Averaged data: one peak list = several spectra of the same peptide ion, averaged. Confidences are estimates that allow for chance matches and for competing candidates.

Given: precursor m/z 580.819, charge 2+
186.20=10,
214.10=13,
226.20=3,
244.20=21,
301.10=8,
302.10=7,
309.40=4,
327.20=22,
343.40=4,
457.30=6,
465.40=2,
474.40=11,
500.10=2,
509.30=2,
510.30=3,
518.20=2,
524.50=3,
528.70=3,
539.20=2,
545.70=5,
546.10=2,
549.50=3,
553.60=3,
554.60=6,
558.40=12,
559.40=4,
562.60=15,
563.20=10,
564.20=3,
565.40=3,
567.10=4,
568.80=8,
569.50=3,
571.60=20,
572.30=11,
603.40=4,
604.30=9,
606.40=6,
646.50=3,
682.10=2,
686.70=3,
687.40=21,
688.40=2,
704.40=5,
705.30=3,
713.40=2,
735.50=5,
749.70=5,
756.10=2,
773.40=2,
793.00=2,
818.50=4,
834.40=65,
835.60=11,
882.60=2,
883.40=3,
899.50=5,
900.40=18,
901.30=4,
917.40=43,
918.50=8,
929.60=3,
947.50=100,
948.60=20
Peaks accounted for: y(8) (947.50), y(7) (834.40), b(8) (917.40), b(3) (327.20), y(6) (687.40), y(2) (244.20), y(8) M+1 (948.60), p-H2O++ (571.60), b(8)-NH3 (900.40), b(2) (214.10), y(5) (558.40), y(7) M+1 (835.60), b(4) or y(8)++ (474.40), a(2) (186.20), b(8) M+1 (918.50), b(8)-H2O (899.50), b(6) (704.40), b(5) (603.40), b(8)-NH3 M+1 (901.30), b(7) (818.50), y(5) M+1 (559.40), y(2)-H2O (226.20), y(8)-H2O (929.60), y(6) M+1 (688.40)
Peptide call: NVLFETNVPK
Confidence: near certain
Calculated mass: 1159.6237 Da
Intensity explained: 71%
Bonds covered: 7 of 9

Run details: This sample is of Schizosaccharomyces pombe origin. MS2 fragmentation method: CID. Fragment tolerance: 0.5 m/z.